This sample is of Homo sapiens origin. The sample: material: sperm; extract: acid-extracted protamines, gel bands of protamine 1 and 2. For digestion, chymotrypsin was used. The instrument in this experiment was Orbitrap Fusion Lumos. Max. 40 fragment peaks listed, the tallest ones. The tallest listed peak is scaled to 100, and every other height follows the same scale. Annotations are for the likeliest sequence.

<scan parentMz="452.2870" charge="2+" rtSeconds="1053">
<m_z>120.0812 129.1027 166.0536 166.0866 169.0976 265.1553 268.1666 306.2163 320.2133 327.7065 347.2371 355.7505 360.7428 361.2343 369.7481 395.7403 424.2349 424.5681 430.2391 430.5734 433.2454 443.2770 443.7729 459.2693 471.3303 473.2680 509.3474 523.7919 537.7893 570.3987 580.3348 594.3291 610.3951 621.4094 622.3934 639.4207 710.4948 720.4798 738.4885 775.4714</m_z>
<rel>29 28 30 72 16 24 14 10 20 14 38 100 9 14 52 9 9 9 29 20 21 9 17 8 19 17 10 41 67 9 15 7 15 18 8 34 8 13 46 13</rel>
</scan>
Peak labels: 166.09 = y1 +F, 265.16 = y2 +V, 433.25 = y4 +PA, 775.47 = y7 +TKI, 471.33 = b4, 639.42 = b6 +PA, 320.21 = b6(2+), 738.49 = b7 +V, 369.75 = b7(2+), 621.41 = b6-H2O, 622.39 = b6-NH3, 720.48 = b7-H2O, 360.74 = b7-H2O(2+), 361.23 = b7-NH3(2+), 710.49 = a7, 443.77 = parent-NH3(2+), 169.10 = internal PA, 268.17 = internal PAV, 120.08 = immonium F
First choice: KTKIPAVF - 98%
Modifications: none
Molecular formula: C44H74N10O10
Calculated mass: 902.5589 Da
Precursor error: +0.6 ppm
Matched intensity: 48%
Backbone bonds with an ion: 4 of 7
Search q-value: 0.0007
From protein: Beta-lactoglobulin (LGB, P02754)
Protein's organism: Bos taurus